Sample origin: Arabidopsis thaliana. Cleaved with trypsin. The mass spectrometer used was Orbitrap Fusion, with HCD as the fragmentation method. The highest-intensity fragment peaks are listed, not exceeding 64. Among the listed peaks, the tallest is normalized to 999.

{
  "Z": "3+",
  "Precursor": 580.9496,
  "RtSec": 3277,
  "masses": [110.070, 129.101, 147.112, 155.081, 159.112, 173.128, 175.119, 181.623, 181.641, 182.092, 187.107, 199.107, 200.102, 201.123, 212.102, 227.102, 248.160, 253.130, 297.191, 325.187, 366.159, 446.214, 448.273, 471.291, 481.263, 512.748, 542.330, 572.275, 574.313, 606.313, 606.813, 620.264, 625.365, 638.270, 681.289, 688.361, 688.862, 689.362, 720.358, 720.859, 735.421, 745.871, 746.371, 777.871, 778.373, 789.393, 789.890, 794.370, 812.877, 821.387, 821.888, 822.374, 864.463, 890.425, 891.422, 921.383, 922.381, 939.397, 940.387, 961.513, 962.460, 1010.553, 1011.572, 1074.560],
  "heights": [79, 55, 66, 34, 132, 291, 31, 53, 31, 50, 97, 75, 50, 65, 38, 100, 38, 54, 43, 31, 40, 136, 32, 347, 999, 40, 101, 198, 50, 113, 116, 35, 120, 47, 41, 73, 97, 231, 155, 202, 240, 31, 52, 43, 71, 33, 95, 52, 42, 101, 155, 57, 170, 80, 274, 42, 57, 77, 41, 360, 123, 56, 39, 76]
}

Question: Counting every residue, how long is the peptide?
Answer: Number of residues: 17.

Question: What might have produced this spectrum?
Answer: VSDPMHGNTIM(ox)APGGLK (0.99)

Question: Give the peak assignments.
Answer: Imm-H (110.07), y1-H2O (129.10), y1 (147.11), y3^2+ (159.11), b2 (187.11), internal PGG (212.10), internal PGGL (325.19), internal PMH (366.16), y5 (471.29), y6 (542.33), y12-CH4SO^2+ (574.31), y12^2+ (606.31), y12^2+ 13C (606.81), y7-CH4SO (625.37), internal PMHGNT (638.27), y14-CH4SO^2+ (688.36), y14-CH4SO^2+ 13C (688.86), y7 (689.36), y14^2+ (720.36), y14^2+ 13C (720.86), y15-CH4SO^2+ (745.87), y15-CH4SO^2+ 13C (746.37), y15^2+ (777.87), y15^2+ 13C (778.37), y16-CH4SO^2+ (789.39), y16-NH3^2+ (812.88), y16^2+ (821.39), y16^2+ 13C (821.89), b9-H2O (921.38), b9 (939.40), y11-CH4SO (1010.55), y11 (1074.56)

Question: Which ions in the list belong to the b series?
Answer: b2 and b9.

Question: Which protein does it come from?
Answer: Phospho-2-dehydro-3-deoxyheptonate aldolase 2, chloroplastic (DHS2, Q00218), residues 395 to 411 (other genes whose proteins hold it: 3).

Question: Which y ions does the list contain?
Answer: y1, y3, y5, y6, y7, y11, y12, y14, y15 and y16.